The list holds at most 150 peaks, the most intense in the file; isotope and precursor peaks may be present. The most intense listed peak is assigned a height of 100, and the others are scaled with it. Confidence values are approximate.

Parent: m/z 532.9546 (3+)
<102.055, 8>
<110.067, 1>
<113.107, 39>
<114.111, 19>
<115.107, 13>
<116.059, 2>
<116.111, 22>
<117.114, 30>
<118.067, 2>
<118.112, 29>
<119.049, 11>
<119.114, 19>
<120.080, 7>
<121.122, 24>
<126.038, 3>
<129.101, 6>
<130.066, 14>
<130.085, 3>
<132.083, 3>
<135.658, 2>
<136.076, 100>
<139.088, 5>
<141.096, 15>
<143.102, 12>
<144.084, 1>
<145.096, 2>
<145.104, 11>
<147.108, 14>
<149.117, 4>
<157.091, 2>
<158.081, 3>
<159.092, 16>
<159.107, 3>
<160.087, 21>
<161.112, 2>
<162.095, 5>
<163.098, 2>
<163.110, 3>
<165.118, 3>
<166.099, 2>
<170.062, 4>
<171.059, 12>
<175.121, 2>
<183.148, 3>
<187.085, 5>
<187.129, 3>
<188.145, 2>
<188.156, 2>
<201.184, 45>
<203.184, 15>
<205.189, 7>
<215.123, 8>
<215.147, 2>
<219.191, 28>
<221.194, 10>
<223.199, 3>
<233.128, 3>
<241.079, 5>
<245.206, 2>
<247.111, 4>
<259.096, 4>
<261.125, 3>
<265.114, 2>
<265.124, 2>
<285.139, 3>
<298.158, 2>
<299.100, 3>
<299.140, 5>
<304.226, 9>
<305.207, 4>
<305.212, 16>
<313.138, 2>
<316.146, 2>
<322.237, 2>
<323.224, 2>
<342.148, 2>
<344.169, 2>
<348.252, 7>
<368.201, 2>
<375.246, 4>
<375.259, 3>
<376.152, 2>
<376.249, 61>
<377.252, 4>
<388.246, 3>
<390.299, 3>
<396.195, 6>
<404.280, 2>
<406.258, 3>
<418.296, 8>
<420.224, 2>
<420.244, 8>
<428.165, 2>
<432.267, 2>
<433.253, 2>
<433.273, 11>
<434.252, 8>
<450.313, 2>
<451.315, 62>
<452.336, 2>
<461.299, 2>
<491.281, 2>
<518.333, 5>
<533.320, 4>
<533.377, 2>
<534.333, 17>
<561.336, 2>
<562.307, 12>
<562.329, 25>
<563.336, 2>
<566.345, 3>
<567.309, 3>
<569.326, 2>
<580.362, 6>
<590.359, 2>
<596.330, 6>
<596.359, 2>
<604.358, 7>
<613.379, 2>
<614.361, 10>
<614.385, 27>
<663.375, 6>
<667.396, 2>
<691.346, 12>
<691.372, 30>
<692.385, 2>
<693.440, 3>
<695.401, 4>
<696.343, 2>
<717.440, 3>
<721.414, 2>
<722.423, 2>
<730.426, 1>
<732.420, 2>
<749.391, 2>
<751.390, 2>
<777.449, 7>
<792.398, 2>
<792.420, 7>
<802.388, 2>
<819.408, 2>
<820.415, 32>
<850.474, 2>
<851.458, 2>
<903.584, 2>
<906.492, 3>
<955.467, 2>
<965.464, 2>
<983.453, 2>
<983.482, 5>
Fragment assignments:
451.315: y1
614.385: y2
777.449: y3
906.492: y4
376.249: b1
562.329: b2
691.372: b3
820.415: b4
983.482: b5
802.388: b4-H2O
965.464: b5-H2O
348.252: a1
663.375: a3
792.420: a4
102.055: imm(E)
136.076: imm(Y)
159.092: imm(W)
305.212: cleaved tag
113.107: tag reporter
114.111: tag reporter
115.107: tag reporter
116.111: tag reporter
117.114: tag reporter
118.112: tag reporter
119.114: tag reporter
121.122: tag reporter
377.252: b1 M+1
563.336: b2 M+1
Proposed sequence: [iTRAQ8plex]-AWEEYYK[iTRAQ8plex], high
Theoretical neutral mass: 1595.8445 Da
Error: -1.6 ppm
Backbone bonds with an ion: 6 of 6
Neutral mass: 1595.842 Da

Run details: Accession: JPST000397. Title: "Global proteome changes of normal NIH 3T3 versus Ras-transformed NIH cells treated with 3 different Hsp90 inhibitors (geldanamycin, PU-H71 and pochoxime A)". The sample under study is from Mus musculus. Sample conditions: material: cultured fibroblast cells; time: 24 h treatment; medium: DMEM with 10% fetal bovine serum; mixed in run: normal NIH-3T3 and Ras-transformed NIH-3T3 cells treated with vehicle (DMSO), geldanamycin, PU-H71 or pochoxime A. The proteins had been digested by trypsin. Measurements were performed with TripleTOF 5600 as the instrument.